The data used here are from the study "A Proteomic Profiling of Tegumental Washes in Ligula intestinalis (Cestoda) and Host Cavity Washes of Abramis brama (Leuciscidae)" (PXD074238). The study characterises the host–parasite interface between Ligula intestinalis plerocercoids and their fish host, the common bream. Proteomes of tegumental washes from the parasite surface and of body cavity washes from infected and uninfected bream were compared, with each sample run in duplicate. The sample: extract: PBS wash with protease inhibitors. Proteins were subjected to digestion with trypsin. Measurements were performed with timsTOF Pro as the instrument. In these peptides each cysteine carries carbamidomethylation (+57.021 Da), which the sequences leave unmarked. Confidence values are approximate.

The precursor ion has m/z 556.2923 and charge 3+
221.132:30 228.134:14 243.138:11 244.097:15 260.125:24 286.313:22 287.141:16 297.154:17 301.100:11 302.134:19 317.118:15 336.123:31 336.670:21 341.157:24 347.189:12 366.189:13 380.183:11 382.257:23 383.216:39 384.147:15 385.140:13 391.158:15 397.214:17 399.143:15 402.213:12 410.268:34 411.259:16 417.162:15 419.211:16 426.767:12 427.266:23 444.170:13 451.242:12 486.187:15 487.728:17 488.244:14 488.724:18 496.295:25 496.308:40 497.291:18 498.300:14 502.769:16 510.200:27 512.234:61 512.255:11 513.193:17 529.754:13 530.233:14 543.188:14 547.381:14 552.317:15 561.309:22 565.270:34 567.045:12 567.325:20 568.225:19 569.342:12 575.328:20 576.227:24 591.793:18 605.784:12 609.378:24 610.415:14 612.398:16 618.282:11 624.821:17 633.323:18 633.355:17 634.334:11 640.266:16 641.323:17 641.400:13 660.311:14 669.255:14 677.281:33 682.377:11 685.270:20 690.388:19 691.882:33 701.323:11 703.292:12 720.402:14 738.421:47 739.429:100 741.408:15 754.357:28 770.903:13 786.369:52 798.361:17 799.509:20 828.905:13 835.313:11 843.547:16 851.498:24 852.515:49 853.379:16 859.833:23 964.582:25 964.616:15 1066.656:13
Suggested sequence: GAGTN[Deamidated]EATIIEILAHR
How sure: good, 85%
Could also be: something else, speculative, 15%
Molecular formula: C71H119N21O25; Calculated monoisotopic mass: 1665.8686 Da; Error: -8.1 ppm; Matched intensity: 17%; Precursor neutral mass: 1665.855 Da
Peak identities: 366.189 (y3-NH3), 383.216 (y3), 384.147 (b5-H2O), 385.140 (b5-NH3), 496.295 (y4), 513.193 (b6-H2O), 609.378 (y5), 633.355 (y11^2), 682.377 (y12-NH3^2), 685.270 (b8-H2O), 703.292 (b8), 720.402 (y6-H2O), 738.421 (y6), 741.408 (y13^2), 798.361 (b9-H2O), 851.498 (y7), 964.582 (y8)